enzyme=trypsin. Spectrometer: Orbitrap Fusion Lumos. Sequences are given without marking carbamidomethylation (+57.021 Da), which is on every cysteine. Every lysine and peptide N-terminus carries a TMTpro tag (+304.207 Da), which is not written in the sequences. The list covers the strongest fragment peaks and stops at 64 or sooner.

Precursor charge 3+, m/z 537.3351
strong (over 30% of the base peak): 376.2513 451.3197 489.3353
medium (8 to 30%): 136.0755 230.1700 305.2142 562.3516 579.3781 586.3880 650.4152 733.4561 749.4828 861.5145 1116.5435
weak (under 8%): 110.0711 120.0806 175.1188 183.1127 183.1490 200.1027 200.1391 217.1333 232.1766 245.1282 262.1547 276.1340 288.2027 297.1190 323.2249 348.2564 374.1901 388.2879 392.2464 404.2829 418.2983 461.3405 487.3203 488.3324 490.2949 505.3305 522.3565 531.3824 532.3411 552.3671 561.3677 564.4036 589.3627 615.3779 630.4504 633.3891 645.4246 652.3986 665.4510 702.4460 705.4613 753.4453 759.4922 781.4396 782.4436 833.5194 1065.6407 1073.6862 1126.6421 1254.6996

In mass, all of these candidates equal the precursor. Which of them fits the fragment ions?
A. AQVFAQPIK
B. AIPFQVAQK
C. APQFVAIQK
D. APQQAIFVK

Option: B; peptide: AIPFQVAQK. The b and y ions that match come to 3 for A, 9 for B, 4 for C and 3 for D.

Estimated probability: 99%
Fragment annotation:
immonium F 120.0806
internal-AQ 200.1027
internal-PF-CO 217.1333
internal-PF 245.1282
internal-FQ 276.1340
cleaved tag 305.2142
a1 348.2564
b1 376.2513
y1 451.3197
a2 461.3405
b2 489.3353
y2-H2O 561.3677
y2-NH3 562.3516
y2 579.3781
b3 586.3880
y3-NH3 633.3891
y3 650.4152
a4 705.4613
b4 733.4561
y4 749.4828
a5 833.5194
b5 861.5145